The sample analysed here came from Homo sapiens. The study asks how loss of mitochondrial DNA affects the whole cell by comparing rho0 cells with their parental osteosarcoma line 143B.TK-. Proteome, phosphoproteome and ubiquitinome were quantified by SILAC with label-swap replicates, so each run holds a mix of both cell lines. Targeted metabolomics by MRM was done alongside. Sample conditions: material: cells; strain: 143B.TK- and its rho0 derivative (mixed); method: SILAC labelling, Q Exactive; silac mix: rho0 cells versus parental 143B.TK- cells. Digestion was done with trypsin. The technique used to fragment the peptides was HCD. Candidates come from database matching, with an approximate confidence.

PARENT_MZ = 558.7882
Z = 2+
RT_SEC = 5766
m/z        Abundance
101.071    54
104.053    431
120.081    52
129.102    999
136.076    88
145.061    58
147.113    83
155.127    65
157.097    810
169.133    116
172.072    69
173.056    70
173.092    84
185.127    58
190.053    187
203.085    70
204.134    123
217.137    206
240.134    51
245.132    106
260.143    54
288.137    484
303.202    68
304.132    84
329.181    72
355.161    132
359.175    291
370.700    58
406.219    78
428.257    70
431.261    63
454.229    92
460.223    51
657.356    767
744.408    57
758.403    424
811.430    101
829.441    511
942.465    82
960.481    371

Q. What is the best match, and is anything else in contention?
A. [+43.0058]-IMATPEQVGK (prob. 99%)

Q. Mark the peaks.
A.
  129.10 a1
  157.10 b1
  657.36 y6
  829.44 y8
  288.14 b2
  104.05 imm(M)
  758.40 y7
  960.48 y9
  359.18 b3
  355.16 int. PEQ
  204.13 y2
  811.43 y8-H2O
  454.23 int. PEQV
  173.09 int. AT
  304.13 int. MAT
  147.11 y1
  942.47 y9-H2O
  406.22 y8-H2O 2+
  329.18 y6 2+
  203.09 int. MA
  303.20 y3
  431.26 y4
  370.70 y7-H2O 2+
  101.07 imm(Q)
  260.14 a2
  460.22 b4

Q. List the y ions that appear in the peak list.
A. y1, y2, y3, y4, y6, y7, y8 and y9.

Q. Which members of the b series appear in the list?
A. b1, b2, b3 and b4.

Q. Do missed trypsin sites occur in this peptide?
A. The peptide contains none.